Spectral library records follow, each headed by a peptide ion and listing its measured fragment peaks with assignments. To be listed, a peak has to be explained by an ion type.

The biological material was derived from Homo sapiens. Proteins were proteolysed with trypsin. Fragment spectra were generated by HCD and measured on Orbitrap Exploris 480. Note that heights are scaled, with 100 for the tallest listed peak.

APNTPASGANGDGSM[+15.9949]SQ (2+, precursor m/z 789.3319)
1197.514; 16 <b14>
1179.504; 30 <b14-H2O>
1110.483; 21 <b13>
1092.472; 9 <b13-H2O>
1053.460; 31 <b12>
881.412; 23 <b10>
767.368; 29 <b9>
750.343; 8 <b9-NH3>
749.358; 9 <b9-H2O>
696.331; 16 <b8>
639.311; 15 <b7>
621.301; 10 <b7-H2O>
552.278; 34 <b6>
498.231; 11 <internal-PASGAN>
384.188; 100 <b4>
366.177; 19 <b4-H2O>
356.193; 19 <a4>
317.146; 9 <y3-CH4SO>
313.151; 24 <internal-PNT>
283.140; 15 <b3>
234.109; 9 <y2>
216.098; 22 <y2-H2O>
169.097; 12 <b2>
141.102; 13 <a2>
Confidence in the match: 99%